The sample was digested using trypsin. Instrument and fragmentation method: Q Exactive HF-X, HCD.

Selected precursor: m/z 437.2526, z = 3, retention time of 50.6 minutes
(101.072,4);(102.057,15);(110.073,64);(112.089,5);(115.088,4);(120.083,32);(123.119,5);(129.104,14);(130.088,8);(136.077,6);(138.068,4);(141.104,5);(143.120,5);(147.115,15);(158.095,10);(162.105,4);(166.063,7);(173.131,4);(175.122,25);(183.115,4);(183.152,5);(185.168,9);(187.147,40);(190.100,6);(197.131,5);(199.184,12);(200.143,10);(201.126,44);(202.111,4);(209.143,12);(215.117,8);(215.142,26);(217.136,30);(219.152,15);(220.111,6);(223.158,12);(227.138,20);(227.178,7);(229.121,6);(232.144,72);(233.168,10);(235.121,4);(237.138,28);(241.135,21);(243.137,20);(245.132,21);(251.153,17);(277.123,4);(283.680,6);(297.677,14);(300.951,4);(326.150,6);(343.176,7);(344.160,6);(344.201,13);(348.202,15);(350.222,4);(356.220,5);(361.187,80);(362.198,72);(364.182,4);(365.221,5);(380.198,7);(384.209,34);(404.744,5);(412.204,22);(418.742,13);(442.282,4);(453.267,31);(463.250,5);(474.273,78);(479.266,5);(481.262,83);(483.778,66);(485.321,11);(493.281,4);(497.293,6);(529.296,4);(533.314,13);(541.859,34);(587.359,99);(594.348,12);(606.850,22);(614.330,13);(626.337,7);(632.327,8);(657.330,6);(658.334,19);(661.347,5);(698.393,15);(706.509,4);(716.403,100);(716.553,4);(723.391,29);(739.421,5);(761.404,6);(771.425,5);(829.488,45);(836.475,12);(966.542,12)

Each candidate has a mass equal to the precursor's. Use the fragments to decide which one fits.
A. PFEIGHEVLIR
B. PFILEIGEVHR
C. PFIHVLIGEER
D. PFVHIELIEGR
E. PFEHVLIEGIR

Choose D, PFVHIELIEGR.

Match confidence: high
Labelled peaks:
| m/z | ion |
|---|---|
| 175.122 | y1 |
| 232.144 | y2 |
| 361.187 | y3 |
| 474.273 | y4 |
| 587.359 | y5 |
| 716.403 | y6 |
| 829.488 | y7 |
| 966.542 | y8 |
| 483.778 | y8²⁺ |
| 533.314 | y9²⁺ |
| 606.850 | y10²⁺ |
| 245.132 | b2 |
| 344.201 | b3 |
| 481.262 | b4 |
| 241.135 | b4²⁺ |
| 594.348 | b5 |
| 297.677 | b5²⁺ |
| 723.391 | b6 |
| 362.198 | b6²⁺ |
| 836.475 | b7 |
| 418.742 | b7²⁺ |
| 158.095 | y1-NH3 |
| 215.117 | y2-NH3 |
| 343.176 | y3-H2O |
| 344.160 | y3-NH3 |
| 698.393 | y6-H2O |
| 463.250 | b4-H2O |
| 217.136 | a2 |
| 453.267 | a4 |
| 199.184 | internal-LI-CO |
| 209.143 | internal-VH-CO |
| 215.142 | internal-IE-CO |
| 223.158 | internal-HI-CO |
| 227.178 | internal-LI |
| 237.138 | internal-VH |
| 243.137 | internal-IE |
| 251.153 | internal-HI |
| 350.222 | internal-VHI |
| 356.220 | internal-IEL |
| 380.198 | internal-HIE |
| 384.209 | internal-FVH |
| 479.266 | internal-VHIE |
| 493.281 | internal-HIEL |
| 497.293 | internal-FVHI |
| 102.057 | immonium E |
| 110.073 | immonium H |
| 112.089 | immonium R-NH3 |
| 120.083 | immonium F |